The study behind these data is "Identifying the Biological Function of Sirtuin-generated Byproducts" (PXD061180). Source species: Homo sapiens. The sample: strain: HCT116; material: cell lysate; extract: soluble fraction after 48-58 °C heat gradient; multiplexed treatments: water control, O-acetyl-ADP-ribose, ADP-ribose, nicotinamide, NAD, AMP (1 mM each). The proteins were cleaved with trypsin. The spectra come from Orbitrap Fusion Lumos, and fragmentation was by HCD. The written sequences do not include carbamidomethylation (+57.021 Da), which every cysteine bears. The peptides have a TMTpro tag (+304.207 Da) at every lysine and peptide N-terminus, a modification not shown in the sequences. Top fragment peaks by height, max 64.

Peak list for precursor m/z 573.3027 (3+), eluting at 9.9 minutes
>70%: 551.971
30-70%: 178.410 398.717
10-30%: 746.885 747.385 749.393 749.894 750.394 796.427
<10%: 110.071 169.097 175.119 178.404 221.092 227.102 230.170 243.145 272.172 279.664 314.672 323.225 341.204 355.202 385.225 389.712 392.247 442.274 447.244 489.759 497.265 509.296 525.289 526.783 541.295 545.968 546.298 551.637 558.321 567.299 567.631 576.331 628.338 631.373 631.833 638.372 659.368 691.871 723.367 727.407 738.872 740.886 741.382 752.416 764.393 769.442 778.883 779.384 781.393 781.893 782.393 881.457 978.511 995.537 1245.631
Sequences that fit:
  SPSM(ox)PENLNRPR, 0.99
Modifications: oxidation on M4 | Formula: C65[13C]7H121N21[15N]2O23S | Calculated mass: 1716.8902 Da | Backbone bonds with an ion: 6 of 11 | Source protein: M-phase inducer phosphatase 3 (CDC25C, P30307) | Residues: 214-225 | Species: Homo sapiens
Assigned peaks: y1 +R (175.12) | y2 +P (272.17) | y6 (769.44) | y6++ (385.23) | y8 +PE (995.54) | b1 +S (392.25) | b3 +PS (576.33) | b4 +M(ox) (723.37) | y4-NH3 (525.29) | y5-NH3 (638.37) | y6-NH3 (752.42) | y7-NH3 (881.46) | y8-NH3 (978.51) | y8-NH3++ (489.76) | b3-H2O (558.32) | b4-CH4SO (659.37) | precursor-CH4SO+++ (551.97) | precursor-H2O+++ (567.30) | precursor-NH3+++ (567.63)